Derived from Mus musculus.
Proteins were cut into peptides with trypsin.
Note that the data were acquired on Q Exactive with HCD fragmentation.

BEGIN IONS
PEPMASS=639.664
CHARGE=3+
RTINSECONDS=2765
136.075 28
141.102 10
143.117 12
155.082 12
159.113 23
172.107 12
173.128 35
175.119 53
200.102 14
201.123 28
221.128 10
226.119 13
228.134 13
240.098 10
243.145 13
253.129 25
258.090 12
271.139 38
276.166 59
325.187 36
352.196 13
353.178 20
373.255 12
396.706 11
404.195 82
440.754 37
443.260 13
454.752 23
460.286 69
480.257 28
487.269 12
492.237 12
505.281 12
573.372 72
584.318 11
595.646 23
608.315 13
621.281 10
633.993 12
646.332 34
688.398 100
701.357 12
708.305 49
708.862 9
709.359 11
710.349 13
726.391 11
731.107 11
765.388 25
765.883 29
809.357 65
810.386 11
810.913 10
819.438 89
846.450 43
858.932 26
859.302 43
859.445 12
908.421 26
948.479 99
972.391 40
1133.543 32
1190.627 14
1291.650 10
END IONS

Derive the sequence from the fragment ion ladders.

In neutral form, the 3+ precursor at m/z 639.664 has a mass of 1915.970 Da.

The y-ion series, read from the C-terminus, with a start of 19.018 (water plus a proton):
y1 175.119: +156.101 = R
y3 373.255: +198.136 = tentatively V + V
y4 460.286: +87.031 = S
y5 573.372: +113.086 = L/I
y6 688.398: +115.026 = D
y7 819.438: +131.040 = M
y8 948.479: +129.041 = E
y? 1190.627: +242.148 = tentatively K + N, order unknown
From: last y ion; to: whole peptide (MH+); difference: 726.35 = a stretch that the mass alone does not identify

Here is the b series, read from the N-terminus and starting from a proton (1.007):
b2 200.102: +199.095 = tentatively A + Q, order unknown
b3 271.139: +71.037 = A

The complement of y 1190.627 lies 456.22 from b 271.139: a stretch that the mass alone does not identify

Combined: [gap 199.095]A[gap 456.22][gap 242.148]EMDLS[gap 198.136]R. These steps give only the mass of each gap. Each L may be isoleucine.

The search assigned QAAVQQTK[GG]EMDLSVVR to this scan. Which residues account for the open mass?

199.095: QA, 199.096 by calculation
456.22: VQQT, 456.233 by calculation
242.148: K[GG], 242.138 by calculation
198.136: VV, 198.137 by calculation
Its calculated mass is 1915.979 Da, and the precursor gives 1915.970.

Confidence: very high
Peak labels:
- 688.398: y(6)
- 948.479: y(8)
- 819.438: y(7)
- 573.372: y(5)
- 460.286: y(4)
- 175.119: y(1)
- 271.139: b(3)
- 173.128: internal LS-CO
- 646.332: y(10)++
- 765.883: y(12)-NH3++
- 480.257: b(5)-H2O
- 201.123: internal LS
- 765.388: y(12)-H2O++
- 253.129: b(3)-H2O
- 353.178: b(4)-NH3
- 1190.627: y(9)
- 200.102: b(2)
- 710.349: b(7)-NH3
- 443.260: y(4)-NH3
- 352.196: b(4)-H2O
- 243.145: a(3)
- 608.315: b(6)-H2O
- 228.134: internal VQ
- 859.445: y(14)++
- 373.255: y(3)
- 633.993: p-NH3+++
- 172.107: a(2)
- 701.357: y(11)-H2O++
- 709.359: b(7)-H2O